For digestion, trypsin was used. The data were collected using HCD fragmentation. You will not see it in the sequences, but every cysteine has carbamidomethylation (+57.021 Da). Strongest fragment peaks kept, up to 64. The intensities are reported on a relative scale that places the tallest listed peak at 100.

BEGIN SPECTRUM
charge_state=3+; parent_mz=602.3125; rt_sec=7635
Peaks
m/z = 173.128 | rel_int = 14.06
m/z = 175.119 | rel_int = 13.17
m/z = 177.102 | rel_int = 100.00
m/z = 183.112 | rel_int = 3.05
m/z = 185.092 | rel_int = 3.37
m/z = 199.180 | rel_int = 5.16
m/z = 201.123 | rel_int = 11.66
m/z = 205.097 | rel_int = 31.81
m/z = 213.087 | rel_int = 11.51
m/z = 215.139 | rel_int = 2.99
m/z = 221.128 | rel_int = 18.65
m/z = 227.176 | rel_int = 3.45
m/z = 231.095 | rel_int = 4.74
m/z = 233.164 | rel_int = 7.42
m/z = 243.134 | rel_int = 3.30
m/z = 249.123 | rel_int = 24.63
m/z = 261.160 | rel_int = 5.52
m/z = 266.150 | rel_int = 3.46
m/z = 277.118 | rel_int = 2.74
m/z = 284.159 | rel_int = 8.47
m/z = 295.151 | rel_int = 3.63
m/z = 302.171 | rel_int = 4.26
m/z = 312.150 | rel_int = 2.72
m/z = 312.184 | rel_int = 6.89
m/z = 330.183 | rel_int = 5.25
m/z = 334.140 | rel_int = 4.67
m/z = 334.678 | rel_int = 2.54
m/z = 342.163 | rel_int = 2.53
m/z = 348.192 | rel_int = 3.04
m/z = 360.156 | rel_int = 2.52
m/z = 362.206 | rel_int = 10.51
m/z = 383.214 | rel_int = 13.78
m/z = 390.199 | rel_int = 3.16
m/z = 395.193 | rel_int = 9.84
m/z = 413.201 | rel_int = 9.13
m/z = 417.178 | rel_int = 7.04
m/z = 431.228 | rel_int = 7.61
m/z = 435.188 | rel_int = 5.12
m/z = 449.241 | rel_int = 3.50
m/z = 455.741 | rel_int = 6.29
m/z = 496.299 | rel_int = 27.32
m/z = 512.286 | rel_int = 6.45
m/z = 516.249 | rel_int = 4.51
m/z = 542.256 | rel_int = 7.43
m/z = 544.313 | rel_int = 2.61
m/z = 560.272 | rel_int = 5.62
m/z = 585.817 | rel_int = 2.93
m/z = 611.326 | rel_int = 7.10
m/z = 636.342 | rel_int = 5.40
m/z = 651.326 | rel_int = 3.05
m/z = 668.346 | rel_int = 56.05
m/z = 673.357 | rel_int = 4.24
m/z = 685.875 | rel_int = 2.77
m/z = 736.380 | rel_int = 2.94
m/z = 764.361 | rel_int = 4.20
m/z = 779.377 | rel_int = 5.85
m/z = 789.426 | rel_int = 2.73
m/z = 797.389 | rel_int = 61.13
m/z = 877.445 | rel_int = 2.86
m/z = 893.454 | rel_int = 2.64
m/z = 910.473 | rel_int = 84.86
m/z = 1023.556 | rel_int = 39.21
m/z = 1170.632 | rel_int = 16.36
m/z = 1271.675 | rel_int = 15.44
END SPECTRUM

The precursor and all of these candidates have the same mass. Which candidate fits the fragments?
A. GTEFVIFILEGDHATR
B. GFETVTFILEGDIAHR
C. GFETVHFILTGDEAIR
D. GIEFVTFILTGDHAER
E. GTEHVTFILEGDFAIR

Option B: GFETVTFILEGDIAHR. The counts of b and y ions that match are 5 for A, 19 for B, 7 for C, 1 for D and 1 for E.

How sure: 0.99
Assigned peaks:
m/z 173.13: internal TV-CO
m/z 175.12: y1
m/z 177.10: a2
m/z 183.11: internal TV-H2O
m/z 199.18: internal IL-CO
m/z 201.12: internal TV
m/z 205.10: b2
m/z 215.14: internal LE-CO
m/z 221.13: internal TF-CO
m/z 227.18: internal IL
m/z 233.16: internal FI-CO
m/z 243.13: internal LE
m/z 249.12: internal TF
m/z 261.16: internal FI
m/z 277.12: internal FE
m/z 284.16: internal TVT-H2O
m/z 295.15: y2-NH3
m/z 302.17: internal TVT
m/z 330.18: internal VTF-H2O
m/z 334.14: b3
m/z 334.68: y6²⁺
m/z 348.19: internal VTF
m/z 362.21: internal TFI
m/z 383.21: y3
m/z 417.18: b4-H2O
m/z 435.19: b4
m/z 449.24: internal TVTF
m/z 455.74: y8²⁺
m/z 496.30: y4
m/z 512.29: y9²⁺
m/z 516.25: b5-H2O
m/z 585.82: y10²⁺
m/z 611.33: y5
m/z 636.34: y11²⁺
m/z 651.33: y6-NH3
m/z 668.35: y6
m/z 685.88: y12²⁺
m/z 764.36: b7-H2O
m/z 779.38: y7-H2O
m/z 797.39: y7
m/z 877.45: b8-H2O
m/z 893.45: y8-NH3
m/z 910.47: y8
m/z 1023.56: y9
m/z 1170.63: y10
m/z 1271.68: y11